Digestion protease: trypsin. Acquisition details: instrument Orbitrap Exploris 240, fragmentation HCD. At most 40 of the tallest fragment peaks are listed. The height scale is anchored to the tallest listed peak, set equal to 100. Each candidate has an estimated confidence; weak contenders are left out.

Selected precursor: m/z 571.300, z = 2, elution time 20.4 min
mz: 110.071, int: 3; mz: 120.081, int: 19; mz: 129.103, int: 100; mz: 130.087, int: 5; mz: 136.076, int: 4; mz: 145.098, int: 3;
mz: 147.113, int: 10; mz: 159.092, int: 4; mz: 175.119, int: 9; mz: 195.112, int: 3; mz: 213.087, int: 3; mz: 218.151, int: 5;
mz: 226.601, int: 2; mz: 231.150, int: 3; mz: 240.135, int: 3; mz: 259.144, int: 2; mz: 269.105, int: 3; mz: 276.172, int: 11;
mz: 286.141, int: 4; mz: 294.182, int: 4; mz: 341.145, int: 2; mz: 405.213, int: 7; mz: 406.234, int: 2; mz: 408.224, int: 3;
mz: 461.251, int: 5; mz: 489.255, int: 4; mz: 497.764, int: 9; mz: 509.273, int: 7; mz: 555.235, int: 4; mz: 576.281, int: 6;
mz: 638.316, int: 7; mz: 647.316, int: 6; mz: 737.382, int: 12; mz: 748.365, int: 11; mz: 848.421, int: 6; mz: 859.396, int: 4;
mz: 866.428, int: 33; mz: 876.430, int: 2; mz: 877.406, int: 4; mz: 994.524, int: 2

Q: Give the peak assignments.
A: y1 (147.113), y2 (294.182), y3 (408.224), y4 (509.273), y5 (638.316), y6 (737.382), y7 (866.428), y8 (994.524), y8++ (497.764), b2 (276.172), b3 (405.213), b7 (848.421), y1-H2O (129.103), y1-NH3 (130.087), y8-NH3++ (489.255), b2-NH3 (259.144), imm F (120.081)

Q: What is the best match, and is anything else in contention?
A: {"FKEVETNFK": "99%"}

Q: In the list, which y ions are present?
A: y1, y2, y3, y4, y5, y6, y7 and y8.

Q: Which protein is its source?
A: Chloroplastic import inner membrane translocase subunit HP30-1 (HP30-1, Q9SCK3), residues 39 to 47; it is shared, with other genes numbering 1.

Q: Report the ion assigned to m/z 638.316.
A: m/z 638.316: y5, the last 5 residues (ETNFK), charge 1+.